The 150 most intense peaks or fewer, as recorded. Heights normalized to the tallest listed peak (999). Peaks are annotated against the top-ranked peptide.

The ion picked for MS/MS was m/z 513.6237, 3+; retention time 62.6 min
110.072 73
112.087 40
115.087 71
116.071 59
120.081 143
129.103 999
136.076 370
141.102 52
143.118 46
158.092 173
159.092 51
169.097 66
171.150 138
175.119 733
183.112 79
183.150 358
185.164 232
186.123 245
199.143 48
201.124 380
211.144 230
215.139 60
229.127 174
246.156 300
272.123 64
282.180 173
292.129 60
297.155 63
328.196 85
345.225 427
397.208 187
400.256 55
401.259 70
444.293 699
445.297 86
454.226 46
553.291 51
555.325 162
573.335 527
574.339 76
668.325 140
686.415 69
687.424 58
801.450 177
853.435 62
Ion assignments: y1 +R = 175.119, y2 +A = 246.156, y3 +V = 345.225, y4 +V = 444.293, y5 +E = 573.335, y6 +L = 686.415, y7 +D = 801.450, b2 +GK = 186.123, b9 = 853.435, y1-NH3 = 158.092, y2-NH3 = 229.127, y3-NH3 = 328.196, y5-H2O = 555.325, b2-NH3 = 169.097, int VV-CO = 171.150, int PL-CO = 183.150, int VV = 199.143, int PL = 211.144, int DGV = 272.123, int PLA = 282.180, int PLAD = 397.208, int PLADG = 454.226, immonium R-NH3 = 112.087, y4 iso1 = 445.297, y5 iso1 = 574.339, y6 iso1 = 687.424
Rank 1: GKPLADGVDLEVVAR - almost certain, 99%
Modifications: none; Calculated mass: 1537.8464 Da; Matched intensity: 64%; Bond coverage: 8 of 14; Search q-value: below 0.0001; Order not fixed by the main ion series: G1-K2, P3-V8

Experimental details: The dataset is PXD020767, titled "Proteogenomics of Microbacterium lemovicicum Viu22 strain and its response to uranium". Source species: Microbacterium sp. LEw-1055. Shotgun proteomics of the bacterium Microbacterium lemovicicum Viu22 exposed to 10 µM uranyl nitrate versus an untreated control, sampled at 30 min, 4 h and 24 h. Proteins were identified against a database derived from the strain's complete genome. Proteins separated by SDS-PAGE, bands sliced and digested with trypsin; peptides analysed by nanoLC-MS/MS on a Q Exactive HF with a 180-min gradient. Digestion of the proteins employed trypsin. Acquisition instrument: Q Exactive HF.